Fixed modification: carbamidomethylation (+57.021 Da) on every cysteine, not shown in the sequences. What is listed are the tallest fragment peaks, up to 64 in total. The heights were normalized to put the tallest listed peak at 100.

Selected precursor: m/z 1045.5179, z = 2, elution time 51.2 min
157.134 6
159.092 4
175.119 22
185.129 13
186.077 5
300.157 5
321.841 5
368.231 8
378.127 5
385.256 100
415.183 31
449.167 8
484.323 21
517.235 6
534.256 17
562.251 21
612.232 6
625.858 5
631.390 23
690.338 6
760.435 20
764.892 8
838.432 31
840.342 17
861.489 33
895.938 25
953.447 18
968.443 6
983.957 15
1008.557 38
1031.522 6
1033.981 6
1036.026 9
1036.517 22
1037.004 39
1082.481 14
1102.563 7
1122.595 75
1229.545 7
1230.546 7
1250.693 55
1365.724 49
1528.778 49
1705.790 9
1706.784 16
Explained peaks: 175.119: y(1) +R; 385.256: y(3) +PL; 484.323: y(4) +V; 631.390: y(5) +F; 760.435: y(6) +E; 861.489: y(7) +T; 1008.557: y(8) +F; 1122.595: y(9) +N; 1250.693: y(10) +K; 625.858: y(10)++; 1365.724: y(11) +D; 1528.778: y(12) +Y; 764.892: y(12)++; 838.432: y(13)++ +F; 895.938: y(14)++ +D; 953.447: y(15)++ +D; 185.129: b(2) +AL; 300.157: b(3) +D; 415.183: b(4) +D; 562.251: b(5) +F; 840.342: b(7) +YD; 968.443: b(8) +K; 1082.481: b(9) +N; 1229.545: b(10) +F; 1705.790: b(14); 368.231: y(3)-NH3; 157.134: a(2); 534.256: a(5); 1036.517: parent-H2O++; 1037.004: parent-NH3++; 378.127: internal DDF; 1230.546: b(10) isotope; 1706.784: b(14) isotope
Peptide call: ALDDFYDKNFTEFVPLR
Estimated confidence: confident, 99%
PTMs: none
Bond coverage: 14 of 16
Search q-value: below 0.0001

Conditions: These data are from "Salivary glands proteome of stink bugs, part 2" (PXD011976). The specimen is from Nezara viridula. Sample details: material: salivary glands; sex and stage: mature female; extract: soluble protein extract, trypsin digest. The protease here was trypsin. Data were collected on Q Exactive Plus.